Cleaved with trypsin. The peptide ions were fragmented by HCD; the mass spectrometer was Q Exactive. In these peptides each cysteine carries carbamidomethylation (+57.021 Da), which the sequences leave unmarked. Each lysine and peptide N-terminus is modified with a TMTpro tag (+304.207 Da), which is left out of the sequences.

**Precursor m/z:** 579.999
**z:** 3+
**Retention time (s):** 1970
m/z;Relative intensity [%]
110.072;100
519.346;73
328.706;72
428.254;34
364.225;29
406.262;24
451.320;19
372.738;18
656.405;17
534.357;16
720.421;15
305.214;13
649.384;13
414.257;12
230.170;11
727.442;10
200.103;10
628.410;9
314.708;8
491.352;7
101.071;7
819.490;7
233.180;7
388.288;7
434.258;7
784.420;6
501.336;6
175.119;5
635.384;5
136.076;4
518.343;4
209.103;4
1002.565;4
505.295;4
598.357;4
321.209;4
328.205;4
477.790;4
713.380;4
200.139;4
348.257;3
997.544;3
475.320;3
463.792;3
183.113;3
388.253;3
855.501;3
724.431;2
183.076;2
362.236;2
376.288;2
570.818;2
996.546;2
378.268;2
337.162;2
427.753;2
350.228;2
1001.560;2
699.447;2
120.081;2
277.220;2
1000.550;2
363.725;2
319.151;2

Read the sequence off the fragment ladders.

The precursor has m/z 579.999 and charge 3+, which gives a neutral mass of 1736.975 Da.

y series, C-terminal end first, starting from the mass of water plus a proton (19.018):
y1 451.320: +432.302 = K(+304.21)
y2 598.357: +147.037 = M(+15.99)
y3 713.380: +115.023 = D
y4 784.420: +71.040 = A
What remains between the final y ion and the whole peptide (MH+)? 953.56 = an unread stretch

Series: b; read from: N-terminus; start: a proton (1.007):
b1 406.262: +405.255 = T with the terminal +304.21
b2 519.346: +113.084 = L/I
b3 656.405: +137.059 = H
b4 727.442: +71.037 = A
b5 855.501: +128.059 = Q

Joining the ladders at b 855.501 and y 784.420: 99.07 = V

Answer: the peptide is TLHAQVADM[Oxidation]K, with calculated mass 1736.974 Da. The steps do not tell L from I, so the letters chosen there are not shown by the ladders.

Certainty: 99%
Peak identities: 451.32 -> y1 | 598.36 -> y2 | 713.38 -> y3 | 784.42 -> y4 | 406.26 -> b1 | 519.35 -> b2 | 656.41 -> b3 | 328.71 -> b3++ | 727.44 -> b4 | 364.23 -> b4++ | 855.50 -> b5 | 428.25 -> b5++ | 477.79 -> b6++ | 570.82 -> b8++ | 534.36 -> y2-CH4SO | 649.38 -> y3-CH4SO | 720.42 -> y4-CH4SO | 819.49 -> y5-CH4SO | 501.34 -> b2-H2O | 378.27 -> a1 | 491.35 -> a2 | 628.41 -> a3 | 699.45 -> a4 | 200.10 -> internal AQ | 209.10 -> internal HA | 337.16 -> internal HAQ | 101.07 -> imm(Q) | 110.07 -> imm(H) | 305.21 -> cleaved tag